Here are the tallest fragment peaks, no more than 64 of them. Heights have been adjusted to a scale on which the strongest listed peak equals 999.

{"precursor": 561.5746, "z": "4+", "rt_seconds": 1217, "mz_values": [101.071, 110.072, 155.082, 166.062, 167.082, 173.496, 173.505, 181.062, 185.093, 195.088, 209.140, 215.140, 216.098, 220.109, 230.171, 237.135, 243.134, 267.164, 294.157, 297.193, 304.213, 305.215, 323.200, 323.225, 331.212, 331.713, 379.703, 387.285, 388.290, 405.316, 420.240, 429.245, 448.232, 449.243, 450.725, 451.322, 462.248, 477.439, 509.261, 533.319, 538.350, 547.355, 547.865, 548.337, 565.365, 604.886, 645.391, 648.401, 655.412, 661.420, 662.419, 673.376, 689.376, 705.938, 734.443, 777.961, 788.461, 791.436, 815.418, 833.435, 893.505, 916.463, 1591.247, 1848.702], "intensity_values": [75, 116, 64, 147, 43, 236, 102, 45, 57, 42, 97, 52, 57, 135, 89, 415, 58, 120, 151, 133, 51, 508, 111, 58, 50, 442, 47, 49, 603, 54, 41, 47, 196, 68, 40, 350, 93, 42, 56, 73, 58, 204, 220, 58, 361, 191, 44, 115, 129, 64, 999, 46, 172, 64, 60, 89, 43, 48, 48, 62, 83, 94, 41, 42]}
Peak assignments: 451.32 [y1 +K[+304.2071]], 565.37 [y2 +N], 662.42 [y3 +P], 331.71 [y3^2], 547.87 [y4^2 +K[+304.2071]], 604.89 [y5^2 +N], 655.41 [y6^2 +T], 705.94 [y7^2 +T], 734.44 [y8^2 +G], 777.96 [y9^2 +S], 237.14 [b2 +VH], 294.16 [b3 +G], 448.23 [b5 +PG], 689.38 [b7 +IQ], 833.44 [b9 +SG], 791.44 [b13^2], 547.36 [y2-H2O], 548.34 [y2-NH3], 645.39 [y3-NH3], 323.20 [y3-NH3^2], 379.70 [b8-H2O^2], 815.42 [b9-H2O], 916.46 [b10-H2O], 509.26 [b11-H2O^2], 209.14 [a2], 420.24 [a5], 155.08 [internal GP], 195.09 [internal HG], 216.10 [internal QS], 648.40 [internal TNK[+304.2071]], 101.07 [Imm-Q], 110.07 [Imm-H], 305.22 [intact tag]
Possible peptides:
- VHGPGIQSGTTNK[+304.2071]PNK[+304.2071] (very strong, 99%)
Modified residues: a TMTpro tag on K13 and a TMTpro tag on K16
Elemental formula: C85[13C]14H165N25[15N]4O29
Explained intensity: 67%
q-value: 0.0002
Organism: Mus musculus
Observed mass: 2242.269 Da
Order not fixed by the main ion series: V1-H2, P4-G5, I6-Q7

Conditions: Sample source (organism): Mus musculus. Digest: trypsin. Fragmentation by HCD; spectra measured on Orbitrap Fusion.